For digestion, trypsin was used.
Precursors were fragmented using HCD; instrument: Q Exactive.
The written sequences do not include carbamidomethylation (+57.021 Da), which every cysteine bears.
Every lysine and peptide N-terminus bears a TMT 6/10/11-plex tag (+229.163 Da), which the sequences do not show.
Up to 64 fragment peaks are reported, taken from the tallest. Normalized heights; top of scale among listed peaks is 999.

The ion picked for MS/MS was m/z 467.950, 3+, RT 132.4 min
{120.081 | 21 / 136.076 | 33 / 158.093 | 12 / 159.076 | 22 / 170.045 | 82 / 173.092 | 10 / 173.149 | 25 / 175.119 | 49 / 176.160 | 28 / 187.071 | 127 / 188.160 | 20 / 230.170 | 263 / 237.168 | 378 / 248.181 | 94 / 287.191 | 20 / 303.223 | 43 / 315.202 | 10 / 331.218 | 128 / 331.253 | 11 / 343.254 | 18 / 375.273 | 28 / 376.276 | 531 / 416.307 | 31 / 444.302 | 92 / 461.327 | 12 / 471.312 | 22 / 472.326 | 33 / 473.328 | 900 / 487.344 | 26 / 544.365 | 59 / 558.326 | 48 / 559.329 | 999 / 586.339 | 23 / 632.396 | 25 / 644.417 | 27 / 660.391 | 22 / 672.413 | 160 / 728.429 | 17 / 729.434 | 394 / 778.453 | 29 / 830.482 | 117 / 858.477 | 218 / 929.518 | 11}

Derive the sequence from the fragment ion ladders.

Converting the precursor at m/z 467.950 (3+) to neutral mass gives 1400.828 Da.

y ladder, read from the C-terminal end, beginning with water plus a proton (19.018):
y1 376.276: +357.258 = K(+229.16)
y2 473.328: +97.052 = P
y3 544.365: +71.037 = A
Beyond the last y ion, up to the whole peptide (MH+): 857.47 = an unresolved gap

Start at 1.007 (a proton) and follow the b series from the N-terminus:
b1 331.218: +330.211 = T with the terminal +229.16
b2 444.302: +113.084 = L/I
b3 559.329: +115.027 = D
b4 672.413: +113.084 = L/I
b5 729.434: +57.021 = G
b6 858.477: +129.043 = E
b7 929.518: +71.041 = A
Step from the last b ion to MH+ less water: 454.31 = a gap that fits K(+229.16) + P (order open)

The matched sequence, TIDIGEAPK, has a theoretical mass of 1400.828 Da. The steps do not tell L from I, so the letters chosen there are not shown by the ladders.

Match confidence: 99%
Marked peaks: 159.076 internal GE-CO | 187.071 internal GE | 230.170 whole tag | 237.168 y2++ | 303.223 a1+ | 331.218 b1+ | 376.276 y1+ | 416.307 a2+ | 444.302 b2+ | 473.328 y2+ | 544.365 y3+ | 559.329 b3+ | 644.417 a4+ | 672.413 b4+ | 729.434 b5+ | 830.482 a6+ | 858.477 b6+ | 929.518 b7+